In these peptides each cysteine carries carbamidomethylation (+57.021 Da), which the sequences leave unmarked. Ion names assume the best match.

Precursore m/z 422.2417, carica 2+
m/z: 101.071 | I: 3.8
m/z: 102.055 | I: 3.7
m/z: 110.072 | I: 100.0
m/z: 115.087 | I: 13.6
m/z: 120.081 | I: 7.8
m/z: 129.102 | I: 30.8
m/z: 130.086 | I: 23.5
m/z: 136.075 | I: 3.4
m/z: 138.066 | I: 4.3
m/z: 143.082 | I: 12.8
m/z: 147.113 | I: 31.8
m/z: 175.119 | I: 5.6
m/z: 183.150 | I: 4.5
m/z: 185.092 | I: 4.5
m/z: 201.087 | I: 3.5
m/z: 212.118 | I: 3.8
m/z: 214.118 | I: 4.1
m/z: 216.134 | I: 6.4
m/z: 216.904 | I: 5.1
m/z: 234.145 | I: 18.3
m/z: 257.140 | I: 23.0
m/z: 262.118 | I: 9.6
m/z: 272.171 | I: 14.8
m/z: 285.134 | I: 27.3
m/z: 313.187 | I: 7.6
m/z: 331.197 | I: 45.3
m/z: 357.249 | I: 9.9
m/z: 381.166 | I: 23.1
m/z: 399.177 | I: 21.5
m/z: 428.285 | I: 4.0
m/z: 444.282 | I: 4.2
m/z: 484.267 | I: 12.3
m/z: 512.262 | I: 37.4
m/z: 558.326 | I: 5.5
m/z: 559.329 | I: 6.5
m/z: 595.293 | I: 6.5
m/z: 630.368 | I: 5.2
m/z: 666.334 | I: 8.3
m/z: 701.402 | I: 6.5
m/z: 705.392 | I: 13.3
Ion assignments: 147.113 y1+; 357.249 y3+; 428.285 y4+; 559.329 y5+; 630.368 y6+; 701.402 y7+; 143.082 b2+; 214.118 b3+; 129.102 y1-H2O+; 130.086 y1-NH3+; 115.087 a2+
Proposed peptide: AAAAMAPIK 0.99
Chemical formula: C37H66N10O10S | Calculated monoisotopic mass: 842.4684 Da | Matched intensity: 26% | Bonds covered: 6 of 8 | Observed mass: 842.469 Da

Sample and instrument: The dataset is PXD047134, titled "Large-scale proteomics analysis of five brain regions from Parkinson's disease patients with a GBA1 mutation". Organism of origin: Homo sapiens. The proteins underwent trypsin digestion. MS instrument: Q Exactive HF | fragmentation: HCD.